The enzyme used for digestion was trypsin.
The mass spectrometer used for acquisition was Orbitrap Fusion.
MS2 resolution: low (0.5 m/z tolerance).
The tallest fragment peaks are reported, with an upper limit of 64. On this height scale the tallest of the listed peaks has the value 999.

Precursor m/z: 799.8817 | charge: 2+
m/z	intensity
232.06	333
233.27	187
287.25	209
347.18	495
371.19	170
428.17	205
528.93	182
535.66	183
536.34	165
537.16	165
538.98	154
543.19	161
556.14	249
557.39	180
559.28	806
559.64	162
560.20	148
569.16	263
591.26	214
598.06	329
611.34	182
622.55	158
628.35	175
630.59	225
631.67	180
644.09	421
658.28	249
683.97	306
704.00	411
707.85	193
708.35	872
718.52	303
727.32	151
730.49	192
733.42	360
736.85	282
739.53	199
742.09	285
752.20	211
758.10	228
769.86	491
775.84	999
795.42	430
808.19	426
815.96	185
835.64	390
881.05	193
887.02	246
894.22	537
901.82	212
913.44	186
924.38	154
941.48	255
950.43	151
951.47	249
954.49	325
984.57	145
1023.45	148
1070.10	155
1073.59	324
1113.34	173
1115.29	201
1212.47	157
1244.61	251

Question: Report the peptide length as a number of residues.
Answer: 15 residues long.

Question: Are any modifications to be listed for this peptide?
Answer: No, none.

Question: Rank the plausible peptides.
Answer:
* AIEGGVYNHVPDDGR (almost certain, 99%)

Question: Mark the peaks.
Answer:
232.06 → y2
347.18 → y3
559.28 → y5
658.28 → y6
795.42 → y7
707.85 → y13 2+
371.19 → b4
428.17 → b5
941.48 → b9
924.38 → b9-NH3
1023.45 → b10-NH3
913.44 → a9

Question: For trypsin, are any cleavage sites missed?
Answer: There are none.

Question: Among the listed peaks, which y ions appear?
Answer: y2, y3, y5, y6, y7 and y13.

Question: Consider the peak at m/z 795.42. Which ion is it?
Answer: What appears at m/z 795.42 is y7, namely the last 7 residues (HVPDDGR), charge 1+.